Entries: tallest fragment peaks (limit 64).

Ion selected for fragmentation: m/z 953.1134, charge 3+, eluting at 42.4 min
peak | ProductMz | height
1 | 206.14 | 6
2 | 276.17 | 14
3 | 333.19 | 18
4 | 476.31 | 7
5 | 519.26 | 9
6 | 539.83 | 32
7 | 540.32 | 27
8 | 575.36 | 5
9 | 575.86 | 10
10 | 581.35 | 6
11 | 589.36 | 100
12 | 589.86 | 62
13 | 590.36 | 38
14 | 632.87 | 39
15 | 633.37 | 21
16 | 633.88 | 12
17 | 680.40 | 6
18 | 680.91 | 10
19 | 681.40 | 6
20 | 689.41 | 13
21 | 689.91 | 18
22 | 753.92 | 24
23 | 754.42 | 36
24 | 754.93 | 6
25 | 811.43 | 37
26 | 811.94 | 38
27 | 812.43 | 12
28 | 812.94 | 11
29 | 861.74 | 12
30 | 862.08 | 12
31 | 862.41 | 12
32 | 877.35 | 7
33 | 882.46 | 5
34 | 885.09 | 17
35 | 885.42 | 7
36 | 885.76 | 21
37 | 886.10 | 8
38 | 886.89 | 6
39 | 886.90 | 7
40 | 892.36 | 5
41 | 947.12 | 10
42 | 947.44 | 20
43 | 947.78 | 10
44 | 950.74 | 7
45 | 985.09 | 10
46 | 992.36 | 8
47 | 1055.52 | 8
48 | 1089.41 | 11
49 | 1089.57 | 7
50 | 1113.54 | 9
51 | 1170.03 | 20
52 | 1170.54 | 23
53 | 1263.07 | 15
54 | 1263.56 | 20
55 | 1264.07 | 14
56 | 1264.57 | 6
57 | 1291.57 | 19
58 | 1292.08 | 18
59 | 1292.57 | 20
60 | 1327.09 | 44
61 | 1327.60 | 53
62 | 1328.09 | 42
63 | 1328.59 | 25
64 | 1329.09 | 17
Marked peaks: 589.36 b10++, 1327.60 b23++, 632.87 b11++, 811.43 b14++, 539.83 b9++, 753.92 b13++, 1170.54 b20++, 947.44 precursor-H2O+++, 1263.56 b21++, 1291.57 b22++, 333.19 y3+, 885.09 b23+++, 276.17 y2+, 689.41 b12++, 861.74 b22+++, 519.26 y4+, 1055.52 b18++, 992.36 y8+, 476.31 b4+, 877.35 y7+, 680.40 b12-H2O++, 882.46 b7+
Ranked matches:
- KSFIKDYPVVSIEDPFDQDDWGAW	confident, 99%
Monoisotopic mass: 2856.3283 Da; Mass error: -3.5 ppm; Matched intensity: 42%; Bonds covered: 15 of 23; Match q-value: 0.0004; Taxon: Homo sapiens; Stretches of unproven order: K1-I4, K5-Y7, P8-V9, P15-F16

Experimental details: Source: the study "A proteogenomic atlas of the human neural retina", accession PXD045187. The sample derives from Homo sapiens. Experimental condition: material: neural retina; clinical group: healthy (no visual impairment). For digestion, chymotrypsin was used. Instrument for these spectra: timsTOF Pro 2. Fragment tolerance: 0.5 m/z.